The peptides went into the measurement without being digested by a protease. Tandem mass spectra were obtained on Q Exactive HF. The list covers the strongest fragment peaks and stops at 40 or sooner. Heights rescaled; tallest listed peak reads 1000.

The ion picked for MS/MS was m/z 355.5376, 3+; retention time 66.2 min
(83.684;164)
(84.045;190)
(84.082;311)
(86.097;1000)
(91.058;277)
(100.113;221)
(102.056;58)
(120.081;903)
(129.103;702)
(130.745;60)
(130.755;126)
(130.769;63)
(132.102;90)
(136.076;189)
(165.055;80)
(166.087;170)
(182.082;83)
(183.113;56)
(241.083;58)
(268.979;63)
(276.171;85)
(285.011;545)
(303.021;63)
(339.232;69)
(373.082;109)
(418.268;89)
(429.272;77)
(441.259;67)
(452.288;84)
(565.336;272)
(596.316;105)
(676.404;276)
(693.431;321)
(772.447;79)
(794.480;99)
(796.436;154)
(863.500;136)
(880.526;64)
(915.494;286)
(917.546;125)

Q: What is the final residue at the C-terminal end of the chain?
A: L/I, that is, leucine or isoleucine.

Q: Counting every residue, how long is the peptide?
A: Peptide length = 9 residues.

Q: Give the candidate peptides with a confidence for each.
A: EELKFKTGL - near certain

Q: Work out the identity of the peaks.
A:
m/z 86.097: imm. L/I
m/z 120.081: imm. F
m/z 693.431: y6
m/z 84.082: imm. K-NH3
m/z 915.494: b8-H2O
m/z 676.404: y6-NH3
m/z 565.336: y5
m/z 84.045: imm. E-H2O
m/z 917.546: y8-H2O
m/z 132.102: y1
m/z 418.268: y4
m/z 276.171: internal-KF
m/z 241.083: b2-H2O
m/z 102.056: a1

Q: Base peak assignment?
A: m/z 86.097 represents imm. L/I, namely the immonium ion of leucine or isoleucine.

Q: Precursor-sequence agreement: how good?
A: Using the theoretical m/z of 355.5377, one obtains an error of -0.4 ppm.

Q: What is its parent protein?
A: Signal transducer and activator of transcription 6 (STAT6, P42226), residues 126 to 134.

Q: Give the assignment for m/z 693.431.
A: m/z: 693.431 | Ion: y6 | Description: the last 6 residues (KFKTGL), charge 1+